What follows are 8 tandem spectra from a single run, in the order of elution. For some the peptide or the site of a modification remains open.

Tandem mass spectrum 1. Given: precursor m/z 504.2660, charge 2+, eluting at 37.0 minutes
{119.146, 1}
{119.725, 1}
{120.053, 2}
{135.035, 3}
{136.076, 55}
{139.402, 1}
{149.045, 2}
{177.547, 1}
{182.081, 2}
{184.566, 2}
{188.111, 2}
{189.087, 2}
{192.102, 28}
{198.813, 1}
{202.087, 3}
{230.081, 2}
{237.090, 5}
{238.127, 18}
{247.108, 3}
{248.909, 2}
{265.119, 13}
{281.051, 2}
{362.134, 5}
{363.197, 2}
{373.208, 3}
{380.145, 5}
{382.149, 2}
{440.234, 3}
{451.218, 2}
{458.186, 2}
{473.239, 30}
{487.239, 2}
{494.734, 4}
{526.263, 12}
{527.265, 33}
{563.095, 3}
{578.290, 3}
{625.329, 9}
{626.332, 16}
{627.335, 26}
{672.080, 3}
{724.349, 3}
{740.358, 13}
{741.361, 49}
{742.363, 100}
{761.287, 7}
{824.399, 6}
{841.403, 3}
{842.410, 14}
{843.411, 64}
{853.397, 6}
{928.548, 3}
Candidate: unassigned
Part of the spectrum fits: YTDVSTRY, 2+, precursor 502.74. Ions: y1 182.081, b2 265.119, b3 380.145, y4 526.263, y5 625.329, y6 740.358, y7 841.403

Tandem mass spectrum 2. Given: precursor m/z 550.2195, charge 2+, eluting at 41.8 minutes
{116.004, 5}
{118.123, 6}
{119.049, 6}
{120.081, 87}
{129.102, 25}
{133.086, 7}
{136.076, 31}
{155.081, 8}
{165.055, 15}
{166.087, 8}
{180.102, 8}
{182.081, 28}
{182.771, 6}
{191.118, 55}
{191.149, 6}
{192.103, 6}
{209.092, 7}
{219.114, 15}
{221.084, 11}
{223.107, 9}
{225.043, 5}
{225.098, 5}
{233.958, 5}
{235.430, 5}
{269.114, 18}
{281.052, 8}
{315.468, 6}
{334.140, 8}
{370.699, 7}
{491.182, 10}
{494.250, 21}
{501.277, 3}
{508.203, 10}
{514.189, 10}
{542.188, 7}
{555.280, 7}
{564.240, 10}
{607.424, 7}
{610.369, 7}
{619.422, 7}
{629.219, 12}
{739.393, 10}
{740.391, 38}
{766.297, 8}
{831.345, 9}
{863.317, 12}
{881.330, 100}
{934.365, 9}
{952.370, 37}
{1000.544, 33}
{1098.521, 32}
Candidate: FADSDSHSSF (prob. 0.90)
Mods: none; Formula: C47H62N12O19; Source protein: Histone-lysine N-methyltransferase SETDB1 (SETDB1, Q15047)
Ion assignments:
120.081: Imm-F
166.087: y1
191.118: a2
219.114: b2
225.098: SH internal
334.140: b3
564.240: y5
766.297: y7
863.317: y8-H2O
881.330: y8
934.365: b9
952.370: y9

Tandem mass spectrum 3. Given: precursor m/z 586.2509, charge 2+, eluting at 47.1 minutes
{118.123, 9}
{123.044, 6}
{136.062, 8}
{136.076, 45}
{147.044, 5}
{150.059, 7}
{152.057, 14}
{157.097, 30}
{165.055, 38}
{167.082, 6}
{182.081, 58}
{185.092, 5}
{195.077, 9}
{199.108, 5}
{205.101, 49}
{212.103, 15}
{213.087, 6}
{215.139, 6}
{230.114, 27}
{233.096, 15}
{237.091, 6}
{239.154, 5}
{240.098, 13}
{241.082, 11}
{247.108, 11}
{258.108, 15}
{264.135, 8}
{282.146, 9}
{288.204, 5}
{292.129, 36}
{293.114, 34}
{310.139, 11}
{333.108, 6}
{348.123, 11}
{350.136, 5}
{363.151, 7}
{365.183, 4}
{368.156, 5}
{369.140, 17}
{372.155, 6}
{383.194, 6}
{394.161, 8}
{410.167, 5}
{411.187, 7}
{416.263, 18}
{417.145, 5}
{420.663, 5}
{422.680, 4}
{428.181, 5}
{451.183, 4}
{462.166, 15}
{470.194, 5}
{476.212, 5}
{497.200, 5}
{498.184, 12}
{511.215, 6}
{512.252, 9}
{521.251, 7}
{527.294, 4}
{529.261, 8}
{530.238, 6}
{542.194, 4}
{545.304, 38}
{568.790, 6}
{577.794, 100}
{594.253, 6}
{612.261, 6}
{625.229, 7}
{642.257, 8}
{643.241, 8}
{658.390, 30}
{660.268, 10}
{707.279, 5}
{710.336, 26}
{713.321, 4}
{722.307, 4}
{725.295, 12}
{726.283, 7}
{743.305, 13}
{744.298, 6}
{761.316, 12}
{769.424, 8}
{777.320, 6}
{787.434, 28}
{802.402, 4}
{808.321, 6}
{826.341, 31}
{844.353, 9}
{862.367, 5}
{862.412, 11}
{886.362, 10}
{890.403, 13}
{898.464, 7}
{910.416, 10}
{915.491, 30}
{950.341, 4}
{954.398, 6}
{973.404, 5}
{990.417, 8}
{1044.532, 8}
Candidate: TMDNPTTTQY (prob. 0.99)
Mods: none; Formula: C48H74N12O20S; Source protein: Dynein light chain roadblock-type 1 (DYNLRB1, Q9NP97)
Ion assignments:
136.076: Imm-Y
182.081: y1
205.101: a2
233.096: b2
292.129: y2-H2O
293.114: y2-NH3
310.139: y2
348.123: b3
394.161: y3-NH3
411.187: y3
428.181: DNPT internal
462.166: b4
529.261: PTTTQ internal
542.194: b5-NH3
642.257: b6-H2O
643.241: b6-NH3
660.268: b6
710.336: y6
743.305: b7-H2O
761.316: b7
844.353: b8-H2O
862.367: b8
990.417: b9
Probable second peptide in the scan: QEQEIEQRL, 2+, precursor 586.80. Ions: b2 258.108, y2 288.204, y3 416.263, y4 545.304, y5 658.390, y6 787.434, y7 915.491, y8 1044.532

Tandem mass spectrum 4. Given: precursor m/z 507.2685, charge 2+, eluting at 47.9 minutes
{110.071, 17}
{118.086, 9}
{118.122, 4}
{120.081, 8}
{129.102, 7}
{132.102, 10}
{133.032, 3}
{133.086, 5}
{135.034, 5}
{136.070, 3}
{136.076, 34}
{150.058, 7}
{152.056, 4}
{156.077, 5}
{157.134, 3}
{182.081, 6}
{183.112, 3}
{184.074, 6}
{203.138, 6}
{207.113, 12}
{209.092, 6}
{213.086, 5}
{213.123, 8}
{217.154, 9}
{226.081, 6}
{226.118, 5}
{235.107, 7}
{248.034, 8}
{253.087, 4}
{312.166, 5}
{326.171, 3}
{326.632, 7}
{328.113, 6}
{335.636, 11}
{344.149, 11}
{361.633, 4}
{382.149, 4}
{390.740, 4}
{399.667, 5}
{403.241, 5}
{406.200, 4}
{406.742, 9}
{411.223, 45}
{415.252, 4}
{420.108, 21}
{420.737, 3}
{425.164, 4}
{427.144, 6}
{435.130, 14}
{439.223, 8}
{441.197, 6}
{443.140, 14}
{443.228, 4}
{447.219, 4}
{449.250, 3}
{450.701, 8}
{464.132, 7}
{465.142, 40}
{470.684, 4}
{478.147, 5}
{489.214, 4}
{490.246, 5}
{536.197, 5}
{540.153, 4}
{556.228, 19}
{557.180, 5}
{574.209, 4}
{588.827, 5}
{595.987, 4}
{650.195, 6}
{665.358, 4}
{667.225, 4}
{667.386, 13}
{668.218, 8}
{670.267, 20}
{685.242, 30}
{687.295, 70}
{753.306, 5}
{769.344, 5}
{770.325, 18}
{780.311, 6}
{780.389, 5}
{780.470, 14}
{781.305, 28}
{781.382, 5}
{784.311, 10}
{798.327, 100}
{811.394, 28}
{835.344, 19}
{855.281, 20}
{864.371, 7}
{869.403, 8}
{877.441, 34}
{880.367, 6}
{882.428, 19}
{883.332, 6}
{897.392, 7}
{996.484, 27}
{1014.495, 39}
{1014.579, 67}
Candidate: unidentified

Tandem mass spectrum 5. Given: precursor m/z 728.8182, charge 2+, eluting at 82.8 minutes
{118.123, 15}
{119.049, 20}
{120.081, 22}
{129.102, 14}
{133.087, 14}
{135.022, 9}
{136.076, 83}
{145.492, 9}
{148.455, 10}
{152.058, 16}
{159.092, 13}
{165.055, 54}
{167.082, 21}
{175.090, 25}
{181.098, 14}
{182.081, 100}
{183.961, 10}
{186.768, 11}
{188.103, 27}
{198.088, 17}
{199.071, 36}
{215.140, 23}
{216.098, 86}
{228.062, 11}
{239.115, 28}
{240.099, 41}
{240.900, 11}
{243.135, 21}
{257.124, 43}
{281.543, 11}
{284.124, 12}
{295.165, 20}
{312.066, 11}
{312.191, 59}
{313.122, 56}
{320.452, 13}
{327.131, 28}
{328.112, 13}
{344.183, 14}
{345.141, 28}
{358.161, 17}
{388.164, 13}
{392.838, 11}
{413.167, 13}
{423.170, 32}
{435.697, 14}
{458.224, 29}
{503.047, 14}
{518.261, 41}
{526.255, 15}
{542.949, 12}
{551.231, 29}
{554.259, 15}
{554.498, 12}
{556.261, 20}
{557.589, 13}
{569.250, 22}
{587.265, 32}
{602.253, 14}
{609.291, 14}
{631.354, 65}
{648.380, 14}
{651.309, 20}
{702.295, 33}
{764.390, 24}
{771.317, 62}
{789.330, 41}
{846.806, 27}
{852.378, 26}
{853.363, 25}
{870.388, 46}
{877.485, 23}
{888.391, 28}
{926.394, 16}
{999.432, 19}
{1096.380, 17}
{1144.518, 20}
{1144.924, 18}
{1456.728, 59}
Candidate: NTELEDSVQQMY (prob. 0.99)
Mods: none; Formula: C60H93N15O25S; Source protein: Cerebellar degeneration-related protein 2 (CDR2, Q01850)
Ion assignments:
136.076: Imm-Y
182.081: y1
188.103: a2
198.088: b2-H2O
199.071: b2-NH3
216.098: b2
313.122: y2
327.131: b3-H2O
328.112: b3-NH3
344.183: TEL internal
345.141: b3
358.161: LED internal
388.164: QQM internal
423.170: y3-H2O
458.224: b4
551.231: y4-H2O
587.265: b5
702.295: b6
771.317: b7-H2O
789.330: b7
870.388: b8-H2O
888.391: b8
999.432: b9-NH3
1144.518: b10

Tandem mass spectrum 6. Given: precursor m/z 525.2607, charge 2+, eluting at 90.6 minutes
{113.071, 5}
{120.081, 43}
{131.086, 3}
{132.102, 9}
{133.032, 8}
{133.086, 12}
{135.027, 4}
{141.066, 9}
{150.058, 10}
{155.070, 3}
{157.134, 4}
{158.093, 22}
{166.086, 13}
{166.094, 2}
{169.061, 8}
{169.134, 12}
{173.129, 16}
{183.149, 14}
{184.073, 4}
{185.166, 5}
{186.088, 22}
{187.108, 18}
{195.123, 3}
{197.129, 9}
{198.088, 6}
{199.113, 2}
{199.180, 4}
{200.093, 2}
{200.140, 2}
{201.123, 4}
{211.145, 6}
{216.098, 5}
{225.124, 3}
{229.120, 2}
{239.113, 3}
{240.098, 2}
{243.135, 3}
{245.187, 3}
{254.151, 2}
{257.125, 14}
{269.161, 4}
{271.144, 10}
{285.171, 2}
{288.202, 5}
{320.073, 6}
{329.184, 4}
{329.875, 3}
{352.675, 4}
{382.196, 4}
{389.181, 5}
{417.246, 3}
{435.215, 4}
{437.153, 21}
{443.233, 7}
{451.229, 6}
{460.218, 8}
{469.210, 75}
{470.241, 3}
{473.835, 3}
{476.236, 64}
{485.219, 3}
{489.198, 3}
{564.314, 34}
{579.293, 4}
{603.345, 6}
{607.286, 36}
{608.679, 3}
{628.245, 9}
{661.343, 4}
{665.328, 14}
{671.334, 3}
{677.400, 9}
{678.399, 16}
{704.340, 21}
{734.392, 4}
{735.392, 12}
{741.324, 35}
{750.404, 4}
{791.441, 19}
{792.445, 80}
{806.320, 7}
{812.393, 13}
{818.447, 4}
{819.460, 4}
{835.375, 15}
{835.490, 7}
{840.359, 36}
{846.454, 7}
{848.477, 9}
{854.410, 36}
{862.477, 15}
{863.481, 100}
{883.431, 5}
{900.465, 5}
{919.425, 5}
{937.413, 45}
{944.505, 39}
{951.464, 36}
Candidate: NAEKHSNHL (prob. 0.65)
Ion assignments:
132.102: y1
158.093: a2
169.061: b2-NH3
186.088: b2
269.161: y2
470.241: y4
735.392: y6
Probable second peptide in the scan: NAANIFERL, 2+, precursor 524.28. Ions: b3 257.125, y2 288.202, y3 417.246, y4 564.314, y5 677.400, y6 791.441, y7 862.477

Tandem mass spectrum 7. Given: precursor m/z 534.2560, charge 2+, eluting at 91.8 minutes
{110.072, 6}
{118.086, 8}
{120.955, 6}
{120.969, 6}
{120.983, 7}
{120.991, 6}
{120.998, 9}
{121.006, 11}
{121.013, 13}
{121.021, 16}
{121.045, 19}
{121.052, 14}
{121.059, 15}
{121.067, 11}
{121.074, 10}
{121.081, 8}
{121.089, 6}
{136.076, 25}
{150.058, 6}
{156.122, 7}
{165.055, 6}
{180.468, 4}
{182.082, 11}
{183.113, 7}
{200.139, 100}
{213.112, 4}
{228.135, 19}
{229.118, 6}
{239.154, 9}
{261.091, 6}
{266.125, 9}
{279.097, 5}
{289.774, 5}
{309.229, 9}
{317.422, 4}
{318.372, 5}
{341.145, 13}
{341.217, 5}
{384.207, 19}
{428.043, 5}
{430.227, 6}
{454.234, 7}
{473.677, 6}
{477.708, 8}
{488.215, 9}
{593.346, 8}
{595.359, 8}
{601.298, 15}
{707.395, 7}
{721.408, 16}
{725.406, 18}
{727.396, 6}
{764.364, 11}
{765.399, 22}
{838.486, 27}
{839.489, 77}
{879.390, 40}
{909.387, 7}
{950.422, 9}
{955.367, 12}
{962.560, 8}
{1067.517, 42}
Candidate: FPDQLYDAV (prob. 0.75)
Ion assignments:
118.086: y1
136.076: Imm-Y
488.215: b4
601.298: b5
764.364: b6
879.390: b7
950.422: b8

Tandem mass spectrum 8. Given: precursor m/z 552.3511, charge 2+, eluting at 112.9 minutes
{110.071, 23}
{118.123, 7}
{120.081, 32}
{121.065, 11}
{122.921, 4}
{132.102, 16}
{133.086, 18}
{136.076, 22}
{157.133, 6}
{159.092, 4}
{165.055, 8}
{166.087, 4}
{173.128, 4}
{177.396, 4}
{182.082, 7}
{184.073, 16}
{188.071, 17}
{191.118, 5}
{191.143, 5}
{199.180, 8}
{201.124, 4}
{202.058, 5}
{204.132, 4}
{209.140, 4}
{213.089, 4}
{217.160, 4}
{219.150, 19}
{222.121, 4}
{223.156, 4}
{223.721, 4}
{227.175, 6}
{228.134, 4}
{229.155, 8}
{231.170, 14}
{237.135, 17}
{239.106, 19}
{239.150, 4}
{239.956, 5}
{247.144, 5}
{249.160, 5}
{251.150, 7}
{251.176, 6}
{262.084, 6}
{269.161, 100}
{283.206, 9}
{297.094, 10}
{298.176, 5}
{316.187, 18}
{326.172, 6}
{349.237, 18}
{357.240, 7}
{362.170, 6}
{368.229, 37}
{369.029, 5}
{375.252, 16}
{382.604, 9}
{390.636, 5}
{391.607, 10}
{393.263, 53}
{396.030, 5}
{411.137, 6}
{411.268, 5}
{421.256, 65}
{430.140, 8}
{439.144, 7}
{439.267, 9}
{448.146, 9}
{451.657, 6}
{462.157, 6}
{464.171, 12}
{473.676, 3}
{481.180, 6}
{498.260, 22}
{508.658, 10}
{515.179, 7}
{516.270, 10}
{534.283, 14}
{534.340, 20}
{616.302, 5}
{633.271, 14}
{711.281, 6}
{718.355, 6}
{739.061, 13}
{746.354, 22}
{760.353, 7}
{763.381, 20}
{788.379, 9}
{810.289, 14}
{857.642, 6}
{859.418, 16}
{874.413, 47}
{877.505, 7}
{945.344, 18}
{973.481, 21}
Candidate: no reliable match

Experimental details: The sample under study is from Homo sapiens. The sample: material: primary tumor tissue (rectum); clinical group: rectum adenocarcinoma; extract: HLA class I peptides (W6/32 immunoprecipitation). Measurement was carried out with no protease digestion. The instrument was Orbitrap Ascend.